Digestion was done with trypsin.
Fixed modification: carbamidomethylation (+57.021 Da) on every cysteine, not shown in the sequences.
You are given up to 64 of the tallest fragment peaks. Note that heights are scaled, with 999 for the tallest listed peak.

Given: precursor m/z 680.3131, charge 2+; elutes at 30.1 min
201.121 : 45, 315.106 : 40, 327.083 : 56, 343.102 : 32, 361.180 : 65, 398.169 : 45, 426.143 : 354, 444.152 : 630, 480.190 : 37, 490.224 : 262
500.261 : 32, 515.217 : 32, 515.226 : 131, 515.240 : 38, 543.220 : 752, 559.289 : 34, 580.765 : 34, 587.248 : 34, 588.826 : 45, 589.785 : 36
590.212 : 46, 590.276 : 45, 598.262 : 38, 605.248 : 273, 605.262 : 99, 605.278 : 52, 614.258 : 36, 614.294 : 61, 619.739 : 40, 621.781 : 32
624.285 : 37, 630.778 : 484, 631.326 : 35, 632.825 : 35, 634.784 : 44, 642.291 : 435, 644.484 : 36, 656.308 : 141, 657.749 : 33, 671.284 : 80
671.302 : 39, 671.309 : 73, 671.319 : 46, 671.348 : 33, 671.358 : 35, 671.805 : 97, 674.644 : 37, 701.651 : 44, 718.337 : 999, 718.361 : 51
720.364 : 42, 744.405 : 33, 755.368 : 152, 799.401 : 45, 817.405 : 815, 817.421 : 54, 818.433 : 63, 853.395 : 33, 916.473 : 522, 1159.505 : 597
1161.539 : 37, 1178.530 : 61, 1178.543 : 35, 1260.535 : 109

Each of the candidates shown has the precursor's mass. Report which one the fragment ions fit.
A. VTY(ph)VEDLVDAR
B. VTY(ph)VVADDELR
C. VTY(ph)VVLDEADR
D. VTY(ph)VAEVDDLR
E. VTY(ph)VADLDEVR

Candidate C.

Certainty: 99%
Fragment ions:
y3 361.180
y4 490.224
y5 605.248
y6 718.337
y7 817.405
y8 916.473
y9 1159.505
y10 1260.535
y10^2 630.778
b2 201.121
b3 444.152
b4 543.220
b5 642.291
b6 755.368
y5-H2O 587.248
y7-H2O 799.401
y10-H2O^2 621.781
b3-H2O 426.143
b5-H2O 624.285
a4 515.226
a5 614.294
prec-H3PO4^2 631.326
prec-H2O^2 671.309
prec-NH3^2 671.805
Y(ph)V internal 343.102